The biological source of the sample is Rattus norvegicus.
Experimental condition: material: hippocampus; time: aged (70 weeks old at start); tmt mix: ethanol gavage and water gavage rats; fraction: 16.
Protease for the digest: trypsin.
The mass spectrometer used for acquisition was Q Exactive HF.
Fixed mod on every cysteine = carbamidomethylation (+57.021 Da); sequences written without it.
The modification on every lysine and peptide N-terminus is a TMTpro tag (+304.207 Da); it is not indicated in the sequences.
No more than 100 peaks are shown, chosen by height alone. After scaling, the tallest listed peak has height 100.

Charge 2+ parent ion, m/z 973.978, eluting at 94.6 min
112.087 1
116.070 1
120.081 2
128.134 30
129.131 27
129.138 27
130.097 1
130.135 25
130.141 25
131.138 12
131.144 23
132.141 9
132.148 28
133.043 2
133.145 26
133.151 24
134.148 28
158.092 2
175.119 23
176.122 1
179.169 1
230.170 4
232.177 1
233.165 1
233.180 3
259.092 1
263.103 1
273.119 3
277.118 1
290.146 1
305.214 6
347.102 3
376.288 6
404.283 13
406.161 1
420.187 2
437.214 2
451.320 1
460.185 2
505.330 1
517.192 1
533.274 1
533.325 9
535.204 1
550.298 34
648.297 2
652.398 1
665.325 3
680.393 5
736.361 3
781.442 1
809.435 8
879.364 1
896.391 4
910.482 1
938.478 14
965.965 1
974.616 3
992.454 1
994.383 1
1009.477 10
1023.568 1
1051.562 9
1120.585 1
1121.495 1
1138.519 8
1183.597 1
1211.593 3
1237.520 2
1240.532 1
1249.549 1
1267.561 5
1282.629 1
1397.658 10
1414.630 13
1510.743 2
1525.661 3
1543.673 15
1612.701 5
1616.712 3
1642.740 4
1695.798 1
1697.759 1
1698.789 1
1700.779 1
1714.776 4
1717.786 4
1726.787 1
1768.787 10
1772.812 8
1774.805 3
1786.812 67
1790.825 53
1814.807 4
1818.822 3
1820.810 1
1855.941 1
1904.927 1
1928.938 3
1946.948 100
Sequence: VEFEELCADLFDR
Confidence in the match: confident
Theoretical neutral mass: 1945.9416 Da
Explained intensity: 76%
Cleavages seen: 12 of 12
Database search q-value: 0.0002
Organism: Rattus norvegicus
Order not fixed by the main ion series: none
Peak assignments: 112.087 imm(R-17), 120.081 imm(F), 128.134 reporter, 129.131 reporter, 129.138 reporter, 130.135 reporter, 130.141 reporter, 131.138 reporter, 131.144 reporter, 132.141 reporter, 132.148 reporter, 133.043 imm(C(cam)), 133.145 reporter, 133.151 reporter, 134.148 reporter, 158.092 y1-17, 175.119 y1, 176.122 y1 isotope, 259.092 int(EE), 263.103 int(FD), 273.119 y2-17, 277.118 int(EF), 290.146 y2, 305.214 cleaved tag, 347.102 int(CAD), 376.288 a1, 404.283 b1, 406.161 int(EFE), 420.187 y3-17, 437.214 y3, 460.185 int(LCAD), 505.330 a2, 533.274 y4-17, 533.325 b2, 535.204 int(EFEE), 550.298 y4, 648.297 y5-17, 652.398 a3, 665.325 y5, 680.393 b3, 736.361 y6, 781.442 a4, 809.435 b4, 879.364 y7-17, 896.391 y7, 910.482 a5, 938.478 b5, 992.454 y8-17, 1009.477 y8, 1023.568 a6, 1051.562 b6, 1121.495 y9-17, 1138.519 y9, 1183.597 a7, 1211.593 b7, 1249.549 y10-18, 1267.561 y10, 1282.629 b8, 1397.658 b9, 1414.630 y11, 1510.743 b10, 1525.661 y12-18, 1543.673 y12, 1946.948 prec